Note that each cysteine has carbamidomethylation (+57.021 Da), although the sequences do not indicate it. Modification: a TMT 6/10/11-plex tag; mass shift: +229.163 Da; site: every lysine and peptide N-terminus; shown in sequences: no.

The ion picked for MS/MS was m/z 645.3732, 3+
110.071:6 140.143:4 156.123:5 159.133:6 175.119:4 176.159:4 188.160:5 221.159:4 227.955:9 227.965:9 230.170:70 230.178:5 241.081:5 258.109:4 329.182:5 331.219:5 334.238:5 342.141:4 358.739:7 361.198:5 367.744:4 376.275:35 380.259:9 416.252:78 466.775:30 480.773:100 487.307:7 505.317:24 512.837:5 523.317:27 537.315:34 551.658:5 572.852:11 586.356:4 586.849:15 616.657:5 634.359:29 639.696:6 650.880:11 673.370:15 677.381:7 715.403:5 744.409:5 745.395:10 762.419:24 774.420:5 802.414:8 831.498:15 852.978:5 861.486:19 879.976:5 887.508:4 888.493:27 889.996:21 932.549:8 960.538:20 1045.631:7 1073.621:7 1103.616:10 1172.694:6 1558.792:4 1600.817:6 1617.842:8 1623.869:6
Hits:
1) KEDEIVQEEK 99%
Calculated monoisotopic mass: 1933.0977 Da | Intensity explained: 64% | Bond coverage: 8 of 9 | Neutral mass: 1933.098 Da | Order not fixed by the main ion series: K1-E2
Fragment annotation: 230.17 [cleaved tag] | 258.11 [internal-QE] | 358.74 [b2^2+] | 376.28 [y1] | 416.25 [b3^2+] | 480.77 [b4^2+] | 487.31 [y2-H2O] | 505.32 [y2] | 537.32 [b5^2+] | 586.85 [b6^2+] | 634.36 [y3] | 639.70 [precursor-NH3^3+] | 650.88 [b7^2+] | 715.40 [b8^2+] | 744.41 [y4-H2O] | 745.40 [y4-NH3] | 762.42 [y4] | 831.50 [b3] | 861.49 [y5] | 932.55 [a4] | 960.54 [b4] | 1045.63 [a5] | 1073.62 [b5] | 1103.62 [y7] | 1172.69 [b6]

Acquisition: Source species: Drosophila melanogaster. Conditions of this sample: material: embryos; time: 18-24 h after egg laying; extract: anti-HA immunoprecipitation; mixed conditions: BRWD3-HA IP and Oregon-R control IP, 3 replicates each. Protease used: trypsin. The instrument in this experiment was Orbitrap Fusion; ions were fragmented by HCD.